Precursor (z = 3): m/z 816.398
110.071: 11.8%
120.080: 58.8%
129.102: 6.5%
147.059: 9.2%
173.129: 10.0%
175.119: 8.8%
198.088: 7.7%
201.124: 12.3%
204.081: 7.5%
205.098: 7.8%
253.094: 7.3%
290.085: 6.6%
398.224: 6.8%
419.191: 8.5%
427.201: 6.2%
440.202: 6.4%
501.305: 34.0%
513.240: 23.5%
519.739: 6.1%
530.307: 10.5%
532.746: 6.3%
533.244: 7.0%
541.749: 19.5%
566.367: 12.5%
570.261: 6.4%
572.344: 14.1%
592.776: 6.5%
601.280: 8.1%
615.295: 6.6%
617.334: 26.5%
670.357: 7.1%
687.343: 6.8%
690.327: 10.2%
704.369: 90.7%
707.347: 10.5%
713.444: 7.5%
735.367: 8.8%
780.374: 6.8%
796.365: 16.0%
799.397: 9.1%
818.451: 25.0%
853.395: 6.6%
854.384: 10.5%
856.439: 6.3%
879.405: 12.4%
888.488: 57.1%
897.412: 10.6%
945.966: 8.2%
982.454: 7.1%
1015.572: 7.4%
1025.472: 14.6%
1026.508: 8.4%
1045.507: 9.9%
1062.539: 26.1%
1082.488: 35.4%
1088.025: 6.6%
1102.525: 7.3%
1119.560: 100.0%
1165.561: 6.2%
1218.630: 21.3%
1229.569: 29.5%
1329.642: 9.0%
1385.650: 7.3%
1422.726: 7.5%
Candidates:
  FLHDPDATQGFVGC[Propionamide]ALSSNIQR [medium, 75%]
Neutral mass: 2446.172 Da
Labelled peaks: 1119.560 = y(10) | 704.369 = y(6) | 120.080 = F immonium | 888.488 = y(8) | 1082.488 = b(10) | 1229.569 = b(11) | 617.334 = y(5) | 1062.539 = y(9) | 1218.630 = y(11) | 541.749 = b(10)(2+) | 796.365 = b(7) | 1025.472 = b(9) | 879.405 = b(8)-18 | 201.124 = int. LS | 110.071 = H immonium | 897.412 = b(8) | 530.307 = y(4) | 173.129 = int. LS-28 | 1045.507 = y(9)-17 | 175.119 = y(1) | 205.098 = int. GF | 1422.726 = y(13) | 1102.525 = y(10)-17 | 1385.650 = b(13) | 253.094 = int. HD | 533.244 = b(10)-18(2+) iso1 | 687.343 = y(6)-17 | 398.224 = b(3) | 440.202 = b(8)-18(2+) | 532.746 = b(10)-18(2+)

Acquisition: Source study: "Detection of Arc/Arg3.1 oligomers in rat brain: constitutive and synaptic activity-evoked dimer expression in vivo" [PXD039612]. This one is from Rattus norvegicus. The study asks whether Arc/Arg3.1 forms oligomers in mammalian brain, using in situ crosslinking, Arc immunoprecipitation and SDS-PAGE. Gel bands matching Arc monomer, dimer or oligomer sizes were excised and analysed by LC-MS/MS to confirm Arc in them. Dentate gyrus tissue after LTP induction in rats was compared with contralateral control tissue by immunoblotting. Digestion enzyme: trypsin. The measurements used Orbitrap Exploris 480 as the mass spectrometer and HCD for fragmentation.